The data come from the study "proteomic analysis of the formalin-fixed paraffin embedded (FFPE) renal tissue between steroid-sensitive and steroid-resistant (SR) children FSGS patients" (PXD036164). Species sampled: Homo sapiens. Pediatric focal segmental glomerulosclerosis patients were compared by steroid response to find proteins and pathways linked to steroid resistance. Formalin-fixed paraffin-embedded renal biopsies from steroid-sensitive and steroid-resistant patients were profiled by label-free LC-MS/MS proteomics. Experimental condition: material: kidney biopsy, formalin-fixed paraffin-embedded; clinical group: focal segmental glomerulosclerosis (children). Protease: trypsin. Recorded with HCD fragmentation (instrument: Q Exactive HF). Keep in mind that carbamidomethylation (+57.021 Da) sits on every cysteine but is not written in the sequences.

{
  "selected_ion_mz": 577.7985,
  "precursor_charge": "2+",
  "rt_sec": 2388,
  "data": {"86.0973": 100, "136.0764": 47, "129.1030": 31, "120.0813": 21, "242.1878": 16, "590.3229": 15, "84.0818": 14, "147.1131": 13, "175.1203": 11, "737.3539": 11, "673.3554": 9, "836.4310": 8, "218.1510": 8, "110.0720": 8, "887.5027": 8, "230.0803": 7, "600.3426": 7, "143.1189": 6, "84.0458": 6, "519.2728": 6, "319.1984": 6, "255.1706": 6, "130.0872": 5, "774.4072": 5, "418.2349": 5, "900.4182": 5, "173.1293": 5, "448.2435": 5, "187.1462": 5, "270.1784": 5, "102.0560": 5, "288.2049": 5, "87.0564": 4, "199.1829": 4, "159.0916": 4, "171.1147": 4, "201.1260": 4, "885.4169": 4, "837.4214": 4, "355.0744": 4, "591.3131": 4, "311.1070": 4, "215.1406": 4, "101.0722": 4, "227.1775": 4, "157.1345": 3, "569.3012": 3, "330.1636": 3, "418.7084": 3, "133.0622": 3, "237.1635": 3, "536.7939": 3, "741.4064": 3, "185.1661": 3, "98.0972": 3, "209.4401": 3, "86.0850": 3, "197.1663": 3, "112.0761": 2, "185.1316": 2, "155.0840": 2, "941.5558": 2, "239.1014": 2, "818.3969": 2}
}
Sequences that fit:
  (fo)-ILYM(ox)AAETAK [fairly confident]
Elemental formula: C51H83N11O17S; Calculated mass: 1153.5689 Da; Precursor mass error: +11.7 ppm; Explained intensity: 60%; Bonds covered: 8 of 9; Protein match: Glycine N-acyltransferase (GLYAT, Q6IB77); Protein positions: 132-141; Species: Homo sapiens
Marked peaks:
86.0973 → immonium L/I
136.0764 → immonium Y
129.1030 → y1-18
590.3229 → y6
84.0818 → immonium K-17
147.1131 → y1
737.3539 → y7
673.3554 → y7-64
218.1510 → y2
84.0458 → immonium E-18
519.2728 → y5
319.1984 → y3
255.1706 → b2
130.0872 → y1-17
418.2349 → b3
900.4182 → y8
448.2435 → y4
102.0560 → immonium E
201.1260 → y2-17
311.1070 → int YM(ox)
227.1775 → a2
237.1635 → b2-18